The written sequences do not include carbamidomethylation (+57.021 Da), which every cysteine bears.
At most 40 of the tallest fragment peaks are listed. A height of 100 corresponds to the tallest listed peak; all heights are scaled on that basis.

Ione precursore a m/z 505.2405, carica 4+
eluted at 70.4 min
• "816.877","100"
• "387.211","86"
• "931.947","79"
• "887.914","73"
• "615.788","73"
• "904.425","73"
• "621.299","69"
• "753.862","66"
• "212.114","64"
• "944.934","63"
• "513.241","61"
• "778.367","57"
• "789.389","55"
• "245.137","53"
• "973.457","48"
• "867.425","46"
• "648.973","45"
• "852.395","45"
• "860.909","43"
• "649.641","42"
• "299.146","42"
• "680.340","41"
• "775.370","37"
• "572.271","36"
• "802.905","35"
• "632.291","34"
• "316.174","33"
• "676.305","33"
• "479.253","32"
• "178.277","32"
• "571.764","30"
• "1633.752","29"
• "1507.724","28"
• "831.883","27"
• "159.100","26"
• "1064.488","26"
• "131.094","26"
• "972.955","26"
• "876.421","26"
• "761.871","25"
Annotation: 131.094 = z1 +K | 245.137 = z2 +N | 316.174 = z3 +A | 387.211 = z4 +A | 778.367 = z7 +MPY | 572.271 = z10++ +EHV | 615.788 = z11++ +S | 753.862 = z13++ +YI | 860.909 = z15++ +DV | 904.425 = z16++ +S | 972.955 = z17++ +H | 648.973 = z17+++ | 212.114 = c2 +GH | 299.146 = c3 +S | 513.241 = c5 +DV | 676.305 = c6 +Y | 789.389 = c7 +I | 876.421 = c8 +S | 571.764 = c10++ +EH | 621.299 = c11++ +V | 816.877 = c14++ +MPY | 852.395 = c15++ +A | 887.914 = c16++ +A | 944.934 = c17++ +N | 1507.724 = z13+H | 973.457 = z17++ M+1
Matches:
1) GHSDVYISEHVMPYAANK [confident, 99%]
Mods: none
Monoisotopic mass: 2016.9364 Da
Mass error: -1.7 ppm
Intensity explained: 73%
Backbone bonds with an ion: 13 of 17
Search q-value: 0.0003
Protein: Glutamate receptor ionotropic, NMDA 2A (Grin2a, P35436)
Residues: 1418-1435
Species: Mus musculus
Observed mass: 2016.933 Da
Order not shown by the fragments: D4-V5, E9-H10, M12-Y14

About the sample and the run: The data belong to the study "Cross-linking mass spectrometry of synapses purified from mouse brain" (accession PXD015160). The sample derives from Mus musculus. Enzyme used for proteolysis: trypsin. Peptides were fragmented with ETD and the spectra were recorded on LTQ Orbitrap.